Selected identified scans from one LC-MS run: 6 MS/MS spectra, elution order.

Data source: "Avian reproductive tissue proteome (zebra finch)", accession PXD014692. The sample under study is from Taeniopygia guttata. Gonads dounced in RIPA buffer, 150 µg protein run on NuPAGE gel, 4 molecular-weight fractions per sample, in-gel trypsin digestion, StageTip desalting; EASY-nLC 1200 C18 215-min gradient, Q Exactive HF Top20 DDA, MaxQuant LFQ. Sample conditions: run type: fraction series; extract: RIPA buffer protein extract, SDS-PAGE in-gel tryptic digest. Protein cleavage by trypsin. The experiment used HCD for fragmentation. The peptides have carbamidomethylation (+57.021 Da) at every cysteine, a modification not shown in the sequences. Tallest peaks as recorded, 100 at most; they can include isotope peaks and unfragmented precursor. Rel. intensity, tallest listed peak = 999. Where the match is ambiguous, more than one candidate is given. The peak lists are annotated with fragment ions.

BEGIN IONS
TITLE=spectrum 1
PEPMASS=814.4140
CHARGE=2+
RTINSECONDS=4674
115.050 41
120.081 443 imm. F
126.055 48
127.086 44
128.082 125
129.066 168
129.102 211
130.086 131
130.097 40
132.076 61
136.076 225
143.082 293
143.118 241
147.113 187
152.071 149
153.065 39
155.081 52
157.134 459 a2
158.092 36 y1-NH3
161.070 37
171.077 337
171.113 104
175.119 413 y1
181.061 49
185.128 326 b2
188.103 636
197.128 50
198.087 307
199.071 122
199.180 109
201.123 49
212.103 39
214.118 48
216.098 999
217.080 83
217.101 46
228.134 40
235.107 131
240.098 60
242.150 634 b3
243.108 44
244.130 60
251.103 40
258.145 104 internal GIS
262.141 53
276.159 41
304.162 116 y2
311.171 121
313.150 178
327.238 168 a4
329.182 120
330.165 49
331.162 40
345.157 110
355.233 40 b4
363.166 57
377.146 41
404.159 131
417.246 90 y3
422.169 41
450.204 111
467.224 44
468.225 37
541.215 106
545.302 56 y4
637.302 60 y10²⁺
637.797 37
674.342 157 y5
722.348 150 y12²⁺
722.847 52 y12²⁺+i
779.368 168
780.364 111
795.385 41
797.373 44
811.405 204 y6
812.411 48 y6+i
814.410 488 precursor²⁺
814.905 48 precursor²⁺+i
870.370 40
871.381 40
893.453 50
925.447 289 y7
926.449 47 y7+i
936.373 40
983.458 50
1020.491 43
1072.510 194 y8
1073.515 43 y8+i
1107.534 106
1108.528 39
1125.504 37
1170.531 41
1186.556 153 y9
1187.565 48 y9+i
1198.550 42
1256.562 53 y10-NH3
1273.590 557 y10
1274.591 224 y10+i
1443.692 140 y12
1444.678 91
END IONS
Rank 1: AIGISNFNHEQIER
Reliability: almost certain, 99%
PTMs: none
Residues the ladder does not order: A1-I2

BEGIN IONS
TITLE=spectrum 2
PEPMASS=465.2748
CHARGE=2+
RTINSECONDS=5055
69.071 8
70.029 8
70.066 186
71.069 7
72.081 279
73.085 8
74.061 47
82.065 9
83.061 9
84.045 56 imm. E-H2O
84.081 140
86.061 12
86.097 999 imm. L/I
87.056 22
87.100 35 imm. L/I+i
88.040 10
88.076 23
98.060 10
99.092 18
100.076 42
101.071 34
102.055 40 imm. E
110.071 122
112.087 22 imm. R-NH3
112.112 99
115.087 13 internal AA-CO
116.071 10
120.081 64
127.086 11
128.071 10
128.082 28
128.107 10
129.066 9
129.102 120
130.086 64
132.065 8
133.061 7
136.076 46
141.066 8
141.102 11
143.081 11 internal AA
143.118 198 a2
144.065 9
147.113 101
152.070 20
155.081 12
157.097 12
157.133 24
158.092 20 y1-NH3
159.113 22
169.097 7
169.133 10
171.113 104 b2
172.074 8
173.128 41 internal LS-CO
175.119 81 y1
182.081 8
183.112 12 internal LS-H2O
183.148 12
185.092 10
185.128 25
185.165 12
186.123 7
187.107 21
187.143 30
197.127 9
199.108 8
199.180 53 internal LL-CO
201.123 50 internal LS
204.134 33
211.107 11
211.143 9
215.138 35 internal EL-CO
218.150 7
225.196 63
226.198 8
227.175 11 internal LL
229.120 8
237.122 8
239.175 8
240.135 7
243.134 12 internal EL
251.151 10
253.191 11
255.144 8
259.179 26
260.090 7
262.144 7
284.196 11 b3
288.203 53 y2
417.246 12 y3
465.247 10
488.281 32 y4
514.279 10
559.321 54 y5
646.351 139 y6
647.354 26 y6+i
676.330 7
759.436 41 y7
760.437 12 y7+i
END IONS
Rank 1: GLLSAAELR
Reliability: almost certain, 99%
PTMs: none
Residues the ladder does not order: G1-L2

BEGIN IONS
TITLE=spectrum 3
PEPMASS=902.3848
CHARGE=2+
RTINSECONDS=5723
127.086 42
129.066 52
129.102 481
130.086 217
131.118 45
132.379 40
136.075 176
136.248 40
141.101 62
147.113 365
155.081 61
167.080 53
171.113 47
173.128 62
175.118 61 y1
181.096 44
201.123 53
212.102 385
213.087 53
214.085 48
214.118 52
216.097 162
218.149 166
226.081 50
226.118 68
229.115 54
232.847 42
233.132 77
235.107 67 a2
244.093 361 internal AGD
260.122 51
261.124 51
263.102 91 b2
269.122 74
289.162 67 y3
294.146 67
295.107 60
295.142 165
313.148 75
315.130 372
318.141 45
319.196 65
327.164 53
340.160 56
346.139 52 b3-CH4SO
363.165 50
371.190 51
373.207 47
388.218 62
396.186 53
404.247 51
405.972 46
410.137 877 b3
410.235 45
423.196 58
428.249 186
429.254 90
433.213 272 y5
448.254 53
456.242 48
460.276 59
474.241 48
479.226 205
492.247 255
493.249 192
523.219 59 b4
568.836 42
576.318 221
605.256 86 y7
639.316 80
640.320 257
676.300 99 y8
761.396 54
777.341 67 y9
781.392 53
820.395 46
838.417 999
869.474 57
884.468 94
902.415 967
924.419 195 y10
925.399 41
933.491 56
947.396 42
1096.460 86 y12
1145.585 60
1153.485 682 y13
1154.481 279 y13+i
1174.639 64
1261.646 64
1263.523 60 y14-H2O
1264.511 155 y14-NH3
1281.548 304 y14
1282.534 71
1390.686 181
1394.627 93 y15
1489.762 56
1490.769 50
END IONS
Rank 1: DFM(+15.99)IQGGDFTAGDGSGGR
Reliability: almost certain, 99%
PTMs: oxidation on M3
Residues the ladder does not order: D1-F2, G7-D8, G12-D13, G14-S15

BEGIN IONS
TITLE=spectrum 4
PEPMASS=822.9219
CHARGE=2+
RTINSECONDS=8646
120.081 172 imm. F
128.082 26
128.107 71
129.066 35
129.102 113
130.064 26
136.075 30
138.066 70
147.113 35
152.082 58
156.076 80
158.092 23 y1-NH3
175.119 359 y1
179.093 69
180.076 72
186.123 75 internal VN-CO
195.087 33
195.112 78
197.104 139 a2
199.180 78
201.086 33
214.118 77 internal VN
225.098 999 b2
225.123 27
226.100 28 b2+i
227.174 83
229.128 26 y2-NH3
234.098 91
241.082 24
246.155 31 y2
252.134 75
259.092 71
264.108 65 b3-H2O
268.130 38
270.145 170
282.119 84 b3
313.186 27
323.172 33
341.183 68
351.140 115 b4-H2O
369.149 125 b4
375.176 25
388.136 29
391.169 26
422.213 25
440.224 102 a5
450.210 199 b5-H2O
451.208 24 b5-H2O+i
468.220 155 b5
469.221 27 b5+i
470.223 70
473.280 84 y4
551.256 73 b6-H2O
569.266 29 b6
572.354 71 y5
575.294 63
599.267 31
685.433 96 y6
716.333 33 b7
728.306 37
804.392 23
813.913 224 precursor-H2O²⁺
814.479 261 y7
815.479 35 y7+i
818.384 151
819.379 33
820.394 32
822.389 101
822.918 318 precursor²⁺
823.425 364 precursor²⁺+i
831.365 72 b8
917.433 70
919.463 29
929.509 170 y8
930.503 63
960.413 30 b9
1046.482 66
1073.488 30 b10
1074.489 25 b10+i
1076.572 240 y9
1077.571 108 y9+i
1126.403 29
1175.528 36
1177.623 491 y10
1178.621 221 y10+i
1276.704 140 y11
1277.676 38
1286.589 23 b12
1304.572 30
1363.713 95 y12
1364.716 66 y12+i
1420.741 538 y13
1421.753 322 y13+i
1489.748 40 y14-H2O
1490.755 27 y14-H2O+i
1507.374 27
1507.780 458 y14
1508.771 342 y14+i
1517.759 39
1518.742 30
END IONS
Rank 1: HSGSVTFDEIVNIAR
Reliability: almost certain, 99%
PTMs: none
Residues the ladder does not order: none

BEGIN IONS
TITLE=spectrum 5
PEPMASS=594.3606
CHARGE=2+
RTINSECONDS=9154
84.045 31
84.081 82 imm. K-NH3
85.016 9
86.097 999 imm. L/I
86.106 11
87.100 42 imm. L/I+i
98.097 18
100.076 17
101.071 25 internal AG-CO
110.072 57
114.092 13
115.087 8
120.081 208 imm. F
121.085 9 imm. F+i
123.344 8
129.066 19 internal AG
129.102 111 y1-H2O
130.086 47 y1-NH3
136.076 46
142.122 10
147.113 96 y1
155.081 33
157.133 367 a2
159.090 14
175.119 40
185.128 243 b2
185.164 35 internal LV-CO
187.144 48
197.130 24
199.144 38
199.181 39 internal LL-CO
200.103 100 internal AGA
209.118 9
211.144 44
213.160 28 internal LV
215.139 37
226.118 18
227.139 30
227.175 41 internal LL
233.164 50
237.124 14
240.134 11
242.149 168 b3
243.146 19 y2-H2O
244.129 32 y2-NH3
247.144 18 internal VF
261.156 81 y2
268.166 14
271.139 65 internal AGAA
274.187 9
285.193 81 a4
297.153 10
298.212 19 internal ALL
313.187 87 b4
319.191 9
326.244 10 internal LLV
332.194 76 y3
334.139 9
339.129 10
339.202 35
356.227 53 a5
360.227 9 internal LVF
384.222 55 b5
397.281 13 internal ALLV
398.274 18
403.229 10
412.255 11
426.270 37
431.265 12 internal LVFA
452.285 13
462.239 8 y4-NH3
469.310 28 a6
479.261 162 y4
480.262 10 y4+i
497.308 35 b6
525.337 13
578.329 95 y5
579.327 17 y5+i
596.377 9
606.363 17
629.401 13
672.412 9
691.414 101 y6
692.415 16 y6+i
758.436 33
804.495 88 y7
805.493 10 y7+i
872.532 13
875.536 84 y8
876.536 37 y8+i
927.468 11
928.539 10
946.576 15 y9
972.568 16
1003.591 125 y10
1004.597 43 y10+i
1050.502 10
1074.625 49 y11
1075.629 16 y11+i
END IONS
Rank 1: LAGAALLVFANK
Reliability: almost certain, 99%
PTMs: none
Residues the ladder does not order: none

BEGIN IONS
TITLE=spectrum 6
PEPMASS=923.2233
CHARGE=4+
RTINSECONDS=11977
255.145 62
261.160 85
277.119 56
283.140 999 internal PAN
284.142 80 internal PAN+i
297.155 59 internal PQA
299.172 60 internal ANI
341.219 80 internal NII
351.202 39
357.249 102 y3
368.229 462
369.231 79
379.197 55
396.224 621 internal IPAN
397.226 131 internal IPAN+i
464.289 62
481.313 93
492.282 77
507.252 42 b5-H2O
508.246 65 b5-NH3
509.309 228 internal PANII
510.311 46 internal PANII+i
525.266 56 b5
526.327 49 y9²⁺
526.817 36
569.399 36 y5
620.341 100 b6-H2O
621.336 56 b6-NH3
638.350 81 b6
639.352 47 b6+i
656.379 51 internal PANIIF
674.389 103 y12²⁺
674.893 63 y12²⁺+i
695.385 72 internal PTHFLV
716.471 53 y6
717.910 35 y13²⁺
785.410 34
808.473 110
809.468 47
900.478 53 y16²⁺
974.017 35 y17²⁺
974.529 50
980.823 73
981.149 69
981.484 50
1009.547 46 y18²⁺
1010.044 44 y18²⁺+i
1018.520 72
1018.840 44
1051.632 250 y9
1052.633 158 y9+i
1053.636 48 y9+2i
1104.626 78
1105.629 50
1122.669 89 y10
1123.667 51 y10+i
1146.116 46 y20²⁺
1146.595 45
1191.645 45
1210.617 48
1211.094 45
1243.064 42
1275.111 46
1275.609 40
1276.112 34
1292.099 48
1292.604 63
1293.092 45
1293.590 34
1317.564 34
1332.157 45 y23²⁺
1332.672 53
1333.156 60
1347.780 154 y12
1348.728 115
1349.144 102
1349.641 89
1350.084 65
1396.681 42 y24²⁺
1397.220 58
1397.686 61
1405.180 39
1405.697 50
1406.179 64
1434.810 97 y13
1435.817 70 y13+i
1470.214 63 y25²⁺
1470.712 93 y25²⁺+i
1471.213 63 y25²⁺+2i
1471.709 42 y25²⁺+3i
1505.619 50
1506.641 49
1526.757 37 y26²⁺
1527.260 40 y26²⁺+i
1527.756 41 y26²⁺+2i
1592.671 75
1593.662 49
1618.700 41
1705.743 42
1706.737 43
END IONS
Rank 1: EIPANIIFEDEQCLAFHDISPQAPTHFLVIPK
Reliability: almost certain, 99%
PTMs: only the fixed ones
Residues the ladder does not order: E1-N5, D10-Q12, C13-L14, H17-I19, P21-Q22, P24-H26, L28-V29, I30-K32